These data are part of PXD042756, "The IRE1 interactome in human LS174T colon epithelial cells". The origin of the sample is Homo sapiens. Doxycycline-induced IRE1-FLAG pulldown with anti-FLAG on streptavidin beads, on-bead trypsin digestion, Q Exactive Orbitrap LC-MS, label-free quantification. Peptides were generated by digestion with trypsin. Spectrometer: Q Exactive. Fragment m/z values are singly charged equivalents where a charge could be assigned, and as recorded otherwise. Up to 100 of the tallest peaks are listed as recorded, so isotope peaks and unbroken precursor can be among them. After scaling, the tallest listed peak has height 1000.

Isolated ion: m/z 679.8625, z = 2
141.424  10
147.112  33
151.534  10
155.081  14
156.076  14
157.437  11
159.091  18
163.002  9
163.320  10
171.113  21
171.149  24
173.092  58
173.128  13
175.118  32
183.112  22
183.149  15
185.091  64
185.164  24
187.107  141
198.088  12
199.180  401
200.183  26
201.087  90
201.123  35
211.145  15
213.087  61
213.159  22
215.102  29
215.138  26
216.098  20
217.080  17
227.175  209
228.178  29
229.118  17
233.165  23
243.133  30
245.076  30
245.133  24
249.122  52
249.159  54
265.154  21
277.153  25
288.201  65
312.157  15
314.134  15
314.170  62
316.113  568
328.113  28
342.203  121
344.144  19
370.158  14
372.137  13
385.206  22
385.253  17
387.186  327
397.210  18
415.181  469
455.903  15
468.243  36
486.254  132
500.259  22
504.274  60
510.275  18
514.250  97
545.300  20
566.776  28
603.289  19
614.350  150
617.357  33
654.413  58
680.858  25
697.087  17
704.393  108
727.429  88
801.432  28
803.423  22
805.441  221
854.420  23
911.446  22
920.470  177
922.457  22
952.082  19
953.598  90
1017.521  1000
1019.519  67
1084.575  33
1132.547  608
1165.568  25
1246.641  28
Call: LIDPDTSLSELR
Assignment confidence: very high, 99%
Calculated monoisotopic mass: 1357.7089 Da
Explained intensity: 52%
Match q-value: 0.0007
Protein's organism: Homo sapiens
Order taken from the database: S9-E10
Fragment matches: 175.118 y1, 288.201 y2, 504.274 y4, 617.357 y5, 704.393 y6, 805.441 y7, 920.470 y8, 1017.521 y9, 1132.547 y10, 566.776 y10²⁺, 227.175 b2, 342.203 b3, 500.259 y9-H2O²⁺, 199.180 a2, 173.128 internal-SL-CO, 183.112 internal-SL-H2O, 185.091 internal-DP-CO, 201.123 internal-SL, 213.087 internal-DP, 215.138 internal-EL-CO, 217.080 internal-DT, 229.118 internal-ID, 243.133 internal-EL, 314.134 internal-PDT, 328.113 internal-DPD, 514.250 internal-PDTSL, 200.183 a2 isotope, 228.178 b2 isotope